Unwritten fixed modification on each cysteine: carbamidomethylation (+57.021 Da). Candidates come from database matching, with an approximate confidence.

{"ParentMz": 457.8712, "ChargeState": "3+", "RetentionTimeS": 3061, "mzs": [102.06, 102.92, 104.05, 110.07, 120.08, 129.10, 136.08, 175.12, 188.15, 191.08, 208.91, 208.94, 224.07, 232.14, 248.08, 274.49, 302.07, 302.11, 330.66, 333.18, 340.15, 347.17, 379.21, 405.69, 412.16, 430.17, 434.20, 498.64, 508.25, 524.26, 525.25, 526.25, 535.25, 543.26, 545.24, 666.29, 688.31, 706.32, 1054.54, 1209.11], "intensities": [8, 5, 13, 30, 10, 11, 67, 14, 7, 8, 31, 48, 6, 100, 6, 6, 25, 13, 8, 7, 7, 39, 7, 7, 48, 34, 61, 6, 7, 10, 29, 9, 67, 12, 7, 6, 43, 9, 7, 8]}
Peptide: EYHIYMTSDGR
Assignment confidence: 99%
PTMs: none
Elemental formula: C59H86N16O20S
Precursor error: -0.5 ppm
Bond coverage: 8 of 10
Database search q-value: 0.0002
Observed mass: 1370.592 Da
Residues the ladder does not order: E1-H3
Ions assigned: 102.06 a(1), 104.05 imm M, 110.07 imm H, 136.08 imm Y, 175.12 y(1), 232.14 y(2), 347.17 y(3), 412.16 b(3)-H2O, 430.17 b(3), 434.20 y(4), 525.25 b(4)-H2O, 535.25 y(5), 543.26 b(4), 666.29 y(6), 688.31 b(5)-H2O, 706.32 b(5)

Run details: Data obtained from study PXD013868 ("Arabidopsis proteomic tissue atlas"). In terms of species, the sample is from Arabidopsis thaliana. The sample: strain: Columbia-0; genotype: wild type. Digestion protease: trypsin. The instrument was Q Exactive HF, and the fragmentation method was HCD.